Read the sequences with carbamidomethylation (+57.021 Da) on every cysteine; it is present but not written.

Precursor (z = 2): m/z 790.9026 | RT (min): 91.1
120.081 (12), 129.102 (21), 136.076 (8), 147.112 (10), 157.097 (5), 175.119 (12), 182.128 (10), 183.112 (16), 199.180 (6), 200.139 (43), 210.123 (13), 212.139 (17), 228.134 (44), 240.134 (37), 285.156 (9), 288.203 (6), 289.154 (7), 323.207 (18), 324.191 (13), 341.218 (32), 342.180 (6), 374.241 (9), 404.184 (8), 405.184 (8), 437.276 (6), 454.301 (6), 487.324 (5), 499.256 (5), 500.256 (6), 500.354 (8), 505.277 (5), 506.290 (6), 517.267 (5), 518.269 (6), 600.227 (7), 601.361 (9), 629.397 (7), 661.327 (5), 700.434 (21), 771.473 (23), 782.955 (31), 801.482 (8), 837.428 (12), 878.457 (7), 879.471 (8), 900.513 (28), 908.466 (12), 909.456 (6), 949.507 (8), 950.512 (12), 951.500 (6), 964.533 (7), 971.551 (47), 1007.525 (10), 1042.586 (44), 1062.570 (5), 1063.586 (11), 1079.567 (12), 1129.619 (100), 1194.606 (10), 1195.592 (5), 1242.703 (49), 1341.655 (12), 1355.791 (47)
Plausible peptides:
- [Delta:H(2)C(2)]-VNFDDYTVNLGGLK (75%)
What each peak is: 120.081 [imm(F)] | 129.102 [y(1)-H2O] | 136.076 [imm(Y)] | 147.112 [y(1)] | 212.139 [a(2)] | 240.134 [b(2)] | 374.241 [y(4)] | 487.324 [y(5)] | 600.227 [b(5)-NH3] | 601.361 [y(6)] | 700.434 [y(7)] | 801.482 [y(8)] | 964.533 [y(9)] | 1079.567 [y(10)] | 1194.606 [y(11)] | 1341.655 [y(12)]

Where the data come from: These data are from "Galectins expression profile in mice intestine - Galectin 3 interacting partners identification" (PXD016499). The origin of the sample is Mus musculus. Conditions of this sample: strain: C57BL/6; material: jejunum enterocytes. The protease here was trypsin. Note that fragmentation was by HCD.